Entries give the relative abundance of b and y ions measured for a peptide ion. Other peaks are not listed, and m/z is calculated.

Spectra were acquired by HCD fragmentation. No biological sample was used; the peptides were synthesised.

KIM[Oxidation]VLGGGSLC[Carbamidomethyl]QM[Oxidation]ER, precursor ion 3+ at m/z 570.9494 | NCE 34
mz = 175.119 | ab = 0.192 | label = y1
mz = 242.186 | ab = 0.015 | label = b2
mz = 290.131 | ab = 0.019 | label = y4 2+
mz = 301.191 | ab = 0.025 | label = b5 2+
mz = 304.162 | ab = 0.143 | label = y2
mz = 329.701 | ab = 0.060 | label = b6 2+
mz = 358.212 | ab = 0.035 | label = b7 2+
mz = 370.147 | ab = 0.193 | label = y5 2+
mz = 386.723 | ab = 0.008 | label = b8 2+
mz = 389.222 | ab = 0.087 | label = b3
mz = 426.689 | ab = 0.061 | label = y6 2+
mz = 430.239 | ab = 0.018 | label = b9 2+
mz = 451.197 | ab = 0.244 | label = y3
mz = 488.290 | ab = 0.170 | label = b4
mz = 555.737 | ab = 0.008 | label = y10 2+
mz = 579.255 | ab = 0.539 | label = y4
mz = 601.374 | ab = 0.175 | label = b5
mz = 658.396 | ab = 0.076 | label = b6
mz = 715.417 | ab = 0.066 | label = b7
mz = 739.286 | ab = 1.000 | label = y5
mz = 772.439 | ab = 0.193 | label = b8
mz = 852.370 | ab = 0.123 | label = y6
mz = 859.471 | ab = 0.375 | label = b9
mz = 939.402 | ab = 0.014 | label = y7
mz = 972.555 | ab = 0.088 | label = b10
mz = 996.424 | ab = 0.011 | label = y8
mz = 1110.467 | ab = 0.019 | label = y10
mz = 1132.585 | ab = 0.013 | label = b11

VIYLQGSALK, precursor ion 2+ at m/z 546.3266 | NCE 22
mz = 147.113 | ab = 0.047 | label = y1
mz = 213.160 | ab = 0.571 | label = b2
mz = 260.197 | ab = 0.017 | label = y2
mz = 302.177 | ab = 0.008 | label = y6 2+
mz = 331.234 | ab = 0.008 | label = y3
mz = 376.223 | ab = 0.163 | label = b3
mz = 418.266 | ab = 0.011 | label = y4
mz = 440.250 | ab = 0.297 | label = y8 2+
mz = 475.287 | ab = 0.123 | label = y5
mz = 489.307 | ab = 0.064 | label = b4
mz = 496.792 | ab = 0.061 | label = y9 2+
mz = 603.346 | ab = 0.208 | label = y6
mz = 617.366 | ab = 0.035 | label = b5
mz = 716.430 | ab = 0.190 | label = y7
mz = 879.493 | ab = 1.000 | label = y8
mz = 945.540 | ab = 0.018 | label = b9
mz = 992.578 | ab = 0.038 | label = y9

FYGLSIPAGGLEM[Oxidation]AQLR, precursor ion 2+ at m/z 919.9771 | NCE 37
mz = 175.119 | ab = 0.204 | label = y1
mz = 288.203 | ab = 0.042 | label = y2
mz = 311.139 | ab = 0.569 | label = b2
mz = 368.160 | ab = 1.000 | label = b3
mz = 416.262 | ab = 0.092 | label = y3
mz = 481.245 | ab = 0.032 | label = b4
mz = 487.299 | ab = 0.160 | label = y4
mz = 568.277 | ab = 0.075 | label = b5
mz = 579.800 | ab = 0.035 | label = y11 2+
mz = 634.334 | ab = 0.118 | label = y5
mz = 763.377 | ab = 0.027 | label = y6
mz = 990.504 | ab = 0.133 | label = y9
mz = 1061.541 | ab = 0.114 | label = y10
mz = 1076.578 | ab = 0.193 | label = b11
mz = 1158.594 | ab = 0.754 | label = y11
mz = 1271.678 | ab = 0.046 | label = y12
mz = 1358.710 | ab = 0.045 | label = y13

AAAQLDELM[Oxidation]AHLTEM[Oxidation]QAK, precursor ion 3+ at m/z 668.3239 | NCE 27
mz = 143.081 | ab = 0.283 | label = b2
mz = 147.113 | ab = 0.061 | label = y1
mz = 214.119 | ab = 0.144 | label = b3
mz = 218.150 | ab = 0.018 | label = y2
mz = 342.177 | ab = 0.147 | label = b4
mz = 455.261 | ab = 0.062 | label = b5
mz = 493.244 | ab = 0.029 | label = y4
mz = 522.761 | ab = 0.022 | label = y9 2+
mz = 570.288 | ab = 0.024 | label = b6
mz = 596.278 | ab = 0.084 | label = y10 2+
mz = 652.820 | ab = 0.086 | label = y11 2+
mz = 717.342 | ab = 0.144 | label = y12 2+
mz = 723.334 | ab = 0.049 | label = y6
mz = 774.855 | ab = 0.690 | label = y13 2+
mz = 831.397 | ab = 1.000 | label = y14 2+
mz = 836.418 | ab = 0.062 | label = y7
mz = 895.427 | ab = 0.243 | label = y15 2+
mz = 930.945 | ab = 0.280 | label = y16 2+
mz = 973.477 | ab = 0.065 | label = y8

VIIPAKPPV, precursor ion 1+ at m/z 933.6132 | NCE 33
mz = 213.160 | ab = 0.199 | label = b2
mz = 215.139 | ab = 0.171 | label = y2
mz = 312.192 | ab = 1.000 | label = y3
mz = 326.244 | ab = 0.052 | label = b3
mz = 423.297 | ab = 0.061 | label = b4
mz = 440.287 | ab = 0.078 | label = y4
mz = 608.377 | ab = 0.123 | label = y6
mz = 719.481 | ab = 0.147 | label = b7

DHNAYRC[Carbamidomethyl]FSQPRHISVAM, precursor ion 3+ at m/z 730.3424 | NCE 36
mz = 150.058 | ab = 0.750 | label = y1
mz = 221.095 | ab = 0.438 | label = y2
mz = 253.093 | ab = 1.000 | label = b2
mz = 320.164 | ab = 0.023 | label = y3
mz = 367.136 | ab = 0.156 | label = b3
mz = 379.172 | ab = 0.023 | label = b6 2+
mz = 438.173 | ab = 0.083 | label = b4
mz = 459.188 | ab = 0.048 | label = b7 2+
mz = 532.722 | ab = 0.022 | label = b8 2+
mz = 601.237 | ab = 0.026 | label = b5
mz = 640.267 | ab = 0.044 | label = b10 2+
mz = 716.845 | ab = 0.018 | label = y12 2+
mz = 766.844 | ab = 0.210 | label = b12 2+
mz = 794.895 | ab = 0.024 | label = y13 2+
mz = 835.374 | ab = 0.341 | label = b13 2+
mz = 876.427 | ab = 0.035 | label = y14 2+
mz = 891.916 | ab = 0.047 | label = b14 2+
mz = 910.493 | ab = 0.084 | label = y8
mz = 911.946 | ab = 0.068 | label = y15 2+
mz = 935.432 | ab = 0.200 | label = b15 2+
mz = 968.967 | ab = 0.227 | label = y16 2+
mz = 984.966 | ab = 0.073 | label = b16 2+
mz = 1020.484 | ab = 0.058 | label = b17 2+
mz = 1279.527 | ab = 0.026 | label = b10

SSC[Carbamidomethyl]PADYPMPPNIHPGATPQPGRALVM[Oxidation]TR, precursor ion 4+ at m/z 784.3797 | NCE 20
mz = 335.102 | ab = 0.058 | label = b3
mz = 432.155 | ab = 0.006 | label = b4
mz = 503.192 | ab = 0.022 | label = b5
mz = 523.284 | ab = 0.004 | label = y15 3+
mz = 618.219 | ab = 0.055 | label = b6
mz = 677.030 | ab = 0.009 | label = y19 3+
mz = 709.381 | ab = 0.337 | label = y20 3+
mz = 753.061 | ab = 0.025 | label = y21 3+
mz = 781.282 | ab = 0.117 | label = b7
mz = 785.412 | ab = 1.000 | label = y22 3+
mz = 839.767 | ab = 0.168 | label = y23 3+
mz = 852.952 | ab = 0.010 | label = y16 2+
mz = 878.109 | ab = 0.064 | label = y24 3+
mz = 901.788 | ab = 0.027 | label = y25 3+
mz = 934.139 | ab = 0.320 | label = y26 3+
mz = 1009.375 | ab = 0.015 | label = b9
mz = 1015.042 | ab = 0.016 | label = y19 2+
mz = 1063.568 | ab = 0.043 | label = y20 2+
mz = 1177.615 | ab = 0.018 | label = y22 2+